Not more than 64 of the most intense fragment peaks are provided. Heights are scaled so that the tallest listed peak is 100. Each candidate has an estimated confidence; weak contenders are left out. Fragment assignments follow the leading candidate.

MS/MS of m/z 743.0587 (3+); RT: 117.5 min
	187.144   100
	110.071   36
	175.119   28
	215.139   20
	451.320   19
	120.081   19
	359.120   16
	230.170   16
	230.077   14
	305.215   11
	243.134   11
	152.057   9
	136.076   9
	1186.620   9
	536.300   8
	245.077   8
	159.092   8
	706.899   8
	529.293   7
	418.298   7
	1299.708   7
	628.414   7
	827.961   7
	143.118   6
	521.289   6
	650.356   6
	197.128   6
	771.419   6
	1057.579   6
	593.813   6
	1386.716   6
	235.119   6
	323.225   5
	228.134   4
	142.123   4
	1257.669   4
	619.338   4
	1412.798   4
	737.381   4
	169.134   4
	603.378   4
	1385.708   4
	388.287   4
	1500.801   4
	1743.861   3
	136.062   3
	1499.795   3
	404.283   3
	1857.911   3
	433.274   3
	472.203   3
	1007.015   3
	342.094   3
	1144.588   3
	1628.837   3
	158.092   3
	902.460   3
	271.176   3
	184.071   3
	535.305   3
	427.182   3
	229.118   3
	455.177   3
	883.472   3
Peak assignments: imm F (120.081), y1-NH3 (158.092), y1 (175.119), a2 (187.144), b2-H2O (197.128), b2 (215.139), LN internal (228.134), ND internal (230.077), EL internal (243.134), DE internal (245.077), tag ion (305.215), NDE internal (359.120), b4-NH3 (427.182), LNDE internal (472.203), y6²⁺ (529.293), y7²⁺ (593.813), y8²⁺ (650.356), y9²⁺ (706.899), p-NH3³⁺ (737.381), y10²⁺ (771.419), y11²⁺ (827.961), y12-H2O²⁺ (883.472), y14²⁺ (1007.015), y6 (1057.579), y7 (1186.620), y8 (1299.708), y9 (1412.798)
Assignment: TLNDELEIIEGMK[TMTpro]FDR
Match probability: 99%
Could also be: nothing close
Mods: a TMTpro tag on K13
Chemical formula: C91[13C]7H160N22[15N]2O32S
Calculated mass: 2226.1527 Da
Precursor error: +0.7 ppm
Share of listed intensity explained: 59%
Bond coverage: 8 of 15
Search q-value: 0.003
Source protein: 60 kDa heat shock protein, mitochondrial (HSPD1, P10809)
Protein's organism: Homo sapiens
Stretches of unproven order: T1-L2, N3-E5, G11-D15

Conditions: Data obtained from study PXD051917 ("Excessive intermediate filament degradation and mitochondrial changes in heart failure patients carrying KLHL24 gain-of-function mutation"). The specimen is from Homo sapiens. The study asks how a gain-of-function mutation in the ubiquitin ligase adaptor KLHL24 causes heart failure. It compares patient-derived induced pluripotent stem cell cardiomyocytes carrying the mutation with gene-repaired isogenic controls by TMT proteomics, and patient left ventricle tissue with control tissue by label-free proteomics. The protease used was trypsin. Instrument = Orbitrap Exploris 480; fragmentation = HCD.